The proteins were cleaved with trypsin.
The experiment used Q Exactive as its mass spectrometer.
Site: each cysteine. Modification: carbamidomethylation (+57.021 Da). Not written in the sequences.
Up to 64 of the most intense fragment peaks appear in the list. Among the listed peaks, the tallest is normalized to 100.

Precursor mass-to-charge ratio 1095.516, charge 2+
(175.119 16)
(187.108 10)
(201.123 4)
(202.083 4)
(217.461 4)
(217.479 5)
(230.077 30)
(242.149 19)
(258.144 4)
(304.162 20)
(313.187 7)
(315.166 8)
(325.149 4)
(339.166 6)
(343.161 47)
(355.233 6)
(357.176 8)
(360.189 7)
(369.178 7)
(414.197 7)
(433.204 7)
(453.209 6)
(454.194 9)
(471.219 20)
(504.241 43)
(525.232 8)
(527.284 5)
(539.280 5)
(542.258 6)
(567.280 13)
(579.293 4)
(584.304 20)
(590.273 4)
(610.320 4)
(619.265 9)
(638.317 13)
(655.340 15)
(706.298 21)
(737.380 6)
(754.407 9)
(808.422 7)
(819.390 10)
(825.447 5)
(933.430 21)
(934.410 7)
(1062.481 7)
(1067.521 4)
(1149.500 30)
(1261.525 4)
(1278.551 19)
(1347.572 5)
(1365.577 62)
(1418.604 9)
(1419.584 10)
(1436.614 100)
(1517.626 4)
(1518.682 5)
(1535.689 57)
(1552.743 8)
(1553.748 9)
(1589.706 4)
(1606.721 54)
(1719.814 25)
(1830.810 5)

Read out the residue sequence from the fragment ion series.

Precursor m/z 1095.516 at 2+ works out to 2189.017 Da neutral mass.

Starting from water plus a proton (19.018), the y series reads from the C-terminus:
y1 175.119: +156.101 = R
y2 304.162: +129.043 = E
y3 433.204: +129.042 = E
y4 504.241: +71.037 = A
y5 619.265: +115.024 = D
y6 706.298: +87.033 = S
y7 819.390: +113.092 = L/I
y8 933.430: +114.040 = N
y9 1062.481: +129.051 = E
y10 1149.500: +87.019 = S
y11 1278.551: +129.051 = E
y12 1365.577: +87.026 = S
y13 1436.614: +71.037 = A
y14 1535.689: +99.075 = V
y15 1606.721: +71.032 = A
y16 1719.814: +113.093 = L/I
From the final y ion to the whole peptide (MH+): 470.21 = residues not identified by this step

b series from the N-terminal end, starting value H+ (1.007):
b2 230.077: +229.070 = maybe D + N; order not shown
b3 343.161: +113.084 = L/I
b4 471.219: +128.058 = Q
b5 584.304: +113.085 = L/I
b6 655.340: +71.036 = A
b7 754.407: +99.067 = V
b8 825.447: +71.040 = A

Combined: (229.070 Da)LQLAVASESENLSDAEER. These steps give only the mass of each gap. L = Leu or Ile.

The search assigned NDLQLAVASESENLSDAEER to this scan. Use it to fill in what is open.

ND accounts for the 229.070 gap (calc. 229.070).
The whole peptide comes to 2189.008 Da, against 2189.017 measured.

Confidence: confident
What each peak is: 1436.614 -> y13; 1365.577 -> y12; 1535.689 -> y14; 1606.721 -> y15; 343.161 -> b3; 504.241 -> y4; 230.077 -> b2; 1149.500 -> y10; 1719.814 -> y16; 933.430 -> y8; 706.298 -> y6; 304.162 -> y2; 471.219 -> b4; 584.304 -> b5; 1278.551 -> y11; 242.149 -> internal LQ; 175.119 -> y1; 655.340 -> b6; 567.280 -> b5-NH3; 638.317 -> b6-NH3; 1419.584 -> y13-NH3; 819.390 -> y7; 754.407 -> b7; 454.194 -> b4-NH3; 1553.748 -> b15-H2O; 1418.604 -> y13-H2O; 619.265 -> y5; 357.176 -> internal DLQ; 315.166 -> a3; 433.204 -> y3; 313.187 -> internal QLA; 1062.481 -> y9; 808.422 -> b8-NH3; 355.233 -> internal LQL; 453.209 -> b4-H2O; 737.380 -> b7-NH3; 1347.572 -> y12-H2O; 825.447 -> b8; 1589.706 -> y15-NH3; 1261.525 -> y11-NH3; 201.123 -> internal LS; 202.083 -> a2; 325.149 -> b3-H2O; 258.144 -> internal VAS